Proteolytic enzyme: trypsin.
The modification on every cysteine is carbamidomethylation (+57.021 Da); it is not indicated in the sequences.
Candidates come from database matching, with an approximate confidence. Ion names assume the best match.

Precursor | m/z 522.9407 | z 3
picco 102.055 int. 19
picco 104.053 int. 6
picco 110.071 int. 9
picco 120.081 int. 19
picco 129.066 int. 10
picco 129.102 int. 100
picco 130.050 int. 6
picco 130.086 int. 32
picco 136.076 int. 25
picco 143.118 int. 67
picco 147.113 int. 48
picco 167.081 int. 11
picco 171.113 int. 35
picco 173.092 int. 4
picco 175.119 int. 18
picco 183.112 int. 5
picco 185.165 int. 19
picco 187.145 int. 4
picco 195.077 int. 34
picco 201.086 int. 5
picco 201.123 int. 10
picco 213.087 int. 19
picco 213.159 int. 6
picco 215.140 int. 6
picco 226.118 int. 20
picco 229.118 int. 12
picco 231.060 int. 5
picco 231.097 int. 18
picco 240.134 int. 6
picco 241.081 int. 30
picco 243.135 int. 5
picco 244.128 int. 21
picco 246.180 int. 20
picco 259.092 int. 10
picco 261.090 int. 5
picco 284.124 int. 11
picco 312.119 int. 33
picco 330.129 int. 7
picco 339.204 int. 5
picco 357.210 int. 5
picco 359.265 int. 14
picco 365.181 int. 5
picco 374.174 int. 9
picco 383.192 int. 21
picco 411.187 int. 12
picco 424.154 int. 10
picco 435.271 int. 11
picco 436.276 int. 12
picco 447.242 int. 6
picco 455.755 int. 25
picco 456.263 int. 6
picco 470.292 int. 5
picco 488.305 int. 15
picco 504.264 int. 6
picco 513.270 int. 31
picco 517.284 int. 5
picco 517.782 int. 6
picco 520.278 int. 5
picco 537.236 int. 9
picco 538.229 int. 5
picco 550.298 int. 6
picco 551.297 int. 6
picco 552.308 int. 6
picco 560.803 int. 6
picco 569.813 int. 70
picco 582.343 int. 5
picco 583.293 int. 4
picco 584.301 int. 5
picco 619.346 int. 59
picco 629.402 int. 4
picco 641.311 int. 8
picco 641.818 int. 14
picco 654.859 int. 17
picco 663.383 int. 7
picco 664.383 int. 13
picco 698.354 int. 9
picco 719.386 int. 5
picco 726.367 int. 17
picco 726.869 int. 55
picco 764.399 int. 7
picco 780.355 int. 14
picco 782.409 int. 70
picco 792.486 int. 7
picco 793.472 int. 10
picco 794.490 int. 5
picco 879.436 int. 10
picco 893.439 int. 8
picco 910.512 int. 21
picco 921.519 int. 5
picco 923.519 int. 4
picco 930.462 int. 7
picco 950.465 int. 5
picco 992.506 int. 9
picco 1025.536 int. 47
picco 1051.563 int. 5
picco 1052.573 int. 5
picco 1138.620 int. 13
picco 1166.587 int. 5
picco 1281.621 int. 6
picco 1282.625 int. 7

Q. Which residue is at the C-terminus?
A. Lysine, i.e. K.

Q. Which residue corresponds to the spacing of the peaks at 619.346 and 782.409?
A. The gap equals 163.063 and corresponds to tyrosine (Y), which has a residue mass of 163.063.

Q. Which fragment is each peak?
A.
102.055,a1
104.053,Imm-M
129.102,y1-H2O
130.086,y1-NH3
136.076,Imm-Y
143.118,internal AV-CO
147.113,y1
171.113,internal AV
173.092,internal EA-CO
185.165,internal VI-CO
201.086,internal EA
201.123,internal ID-CO
213.159,internal VI
215.140,internal EL-CO
229.118,internal ID
231.097,a2
241.081,b2-H2O
243.135,internal EL
244.128,internal DK
246.180,y2
259.092,b2
261.090,internal ME
312.119,b3-H2O
330.129,b3
357.210,internal IDK
359.265,y3
374.174,internal MEL
383.192,y6-NH3++
411.187,b4-H2O
424.154,internal YME
447.242,y7-NH3++
455.755,y7++
470.292,y4-H2O
488.305,y4
504.264,y8-H2O++
513.270,y8++
520.278,internal IDKY
537.236,internal YMEL
538.229,internal DKYM
560.803,y9-H2O++
569.813,y9++
619.346,y5
654.859,y11++
719.386,y12++
764.399,y6-H2O
782.409,y6
910.512,y7
930.462,b8-H2O
1025.536,y8
1138.620,y9

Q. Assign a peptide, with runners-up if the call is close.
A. EEAVIDKYMELVK (prob. 99%)

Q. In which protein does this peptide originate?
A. All-trans-retinol 13,14-reductase (Retsat, Q64FW2), residues 186 to 198.

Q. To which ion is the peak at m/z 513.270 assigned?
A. Identity of m/z 513.270: y8++ - the last 8 residues (DKYMELVK), charge 2+.

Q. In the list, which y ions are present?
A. y1, y2, y3, y4, y5, y6, y7, y8, y9, y11 and y12.